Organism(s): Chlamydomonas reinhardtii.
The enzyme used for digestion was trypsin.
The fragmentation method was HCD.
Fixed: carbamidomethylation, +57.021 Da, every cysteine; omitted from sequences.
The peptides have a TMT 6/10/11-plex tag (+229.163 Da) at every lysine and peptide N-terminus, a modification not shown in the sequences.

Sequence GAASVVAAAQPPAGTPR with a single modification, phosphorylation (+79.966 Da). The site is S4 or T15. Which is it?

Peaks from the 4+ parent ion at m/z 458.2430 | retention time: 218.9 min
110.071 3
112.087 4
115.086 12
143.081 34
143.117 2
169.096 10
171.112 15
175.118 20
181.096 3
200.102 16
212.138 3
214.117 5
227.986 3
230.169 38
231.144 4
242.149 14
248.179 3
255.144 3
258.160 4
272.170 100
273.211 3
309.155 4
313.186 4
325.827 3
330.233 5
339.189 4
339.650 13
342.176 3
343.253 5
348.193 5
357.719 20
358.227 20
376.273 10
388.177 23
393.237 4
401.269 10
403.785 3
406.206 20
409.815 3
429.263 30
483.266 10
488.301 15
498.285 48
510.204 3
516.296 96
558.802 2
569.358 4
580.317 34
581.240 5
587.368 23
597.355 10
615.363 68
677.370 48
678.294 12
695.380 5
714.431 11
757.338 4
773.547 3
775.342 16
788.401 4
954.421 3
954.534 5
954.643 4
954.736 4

y(7)++ at 388.177, b(4)+ at 516.296 and b(5)+ at 615.363 can be matched with the modification on T15, but not with it on S4. It sits on T15: GAASVVAAAQPPAGT[+79.9663]PR.

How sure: secure
Ion assignments:
112.087 → imm. R-NH3
115.086 → int. AA-CO
143.081 → int. AA
143.117 → int. VA-CO
169.096 → int. PA
171.112 → int. VA
175.118 → y(1)+
200.102 → int. AQ
214.117 → int. AAA
230.169 → cleaved tag
242.149 → int. VAA
255.144 → y(2)-NH3+
272.170 → y(2)+
313.186 → int. VAAA
330.233 → a(2)+
339.189 → y(7)-H3PO4++
339.650 → y(6)++
342.176 → int. AAAQ
358.227 → b(2)+
388.177 → y(7)++
401.269 → a(3)+
429.263 → b(3)+
483.266 → y(5)-H3PO4+
488.301 → a(4)+
498.285 → b(4)-H2O+
510.204 → y(4)+
516.296 → b(4)+
580.317 → y(6)-H3PO4+
581.240 → y(5)+
587.368 → a(5)+
597.355 → b(5)-H2O+
615.363 → b(5)+
677.370 → y(7)-H3PO4+
678.294 → y(6)+
714.431 → b(6)+
757.338 → y(7)-H2O+
775.342 → y(7)+